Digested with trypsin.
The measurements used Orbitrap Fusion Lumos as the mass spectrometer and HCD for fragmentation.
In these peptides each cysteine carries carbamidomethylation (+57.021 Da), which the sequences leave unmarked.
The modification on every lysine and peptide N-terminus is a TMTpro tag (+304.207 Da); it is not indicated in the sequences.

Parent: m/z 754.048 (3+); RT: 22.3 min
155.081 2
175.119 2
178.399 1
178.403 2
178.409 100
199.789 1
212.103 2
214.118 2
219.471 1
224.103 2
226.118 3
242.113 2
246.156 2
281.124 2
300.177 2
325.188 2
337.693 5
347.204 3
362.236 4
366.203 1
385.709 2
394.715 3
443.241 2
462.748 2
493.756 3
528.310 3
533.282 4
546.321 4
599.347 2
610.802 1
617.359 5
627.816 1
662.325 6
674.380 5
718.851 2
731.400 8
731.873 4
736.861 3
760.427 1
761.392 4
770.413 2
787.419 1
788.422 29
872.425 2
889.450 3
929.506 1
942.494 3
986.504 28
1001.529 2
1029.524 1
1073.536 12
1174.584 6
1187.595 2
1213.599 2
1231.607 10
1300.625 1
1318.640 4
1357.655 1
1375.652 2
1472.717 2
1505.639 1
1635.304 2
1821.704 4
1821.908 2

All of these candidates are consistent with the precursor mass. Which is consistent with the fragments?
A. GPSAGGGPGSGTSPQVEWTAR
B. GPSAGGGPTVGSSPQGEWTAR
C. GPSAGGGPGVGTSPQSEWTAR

It is A, GPSAGGGPGSGTSPQVEWTAR.

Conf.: near certain
Ion assignments: 175.119 = y1; 246.156 = y2; 347.204 = y3; 533.282 = y4; 662.325 = y5; 761.392 = y6; 889.450 = y7; 986.504 = y8; 493.756 = y8²⁺; 1073.536 = y9; 1174.584 = y10; 1231.607 = y11; 1318.640 = y12; 1375.652 = y13; 1472.717 = y14; 736.861 = y14²⁺; 362.236 = b1; 546.321 = b3; 617.359 = b4; 674.380 = b5; 731.400 = b6; 788.422 = b7; 942.494 = b9; 1029.524 = b10; 1187.595 = b12; 872.425 = y7-NH3; 1213.599 = y11-H2O; 1300.625 = y12-H2O; 1357.655 = y13-H2O; 528.310 = b3-H2O; 599.347 = b4-H2O; 770.413 = b7-H2O; 760.427 = a7; 1001.529 = a10; 155.081 = int GP; 212.103 = int GGP; 224.103 = int PGS-H2O; 226.118 = int PQ; 242.113 = int PGS; 325.188 = int PQV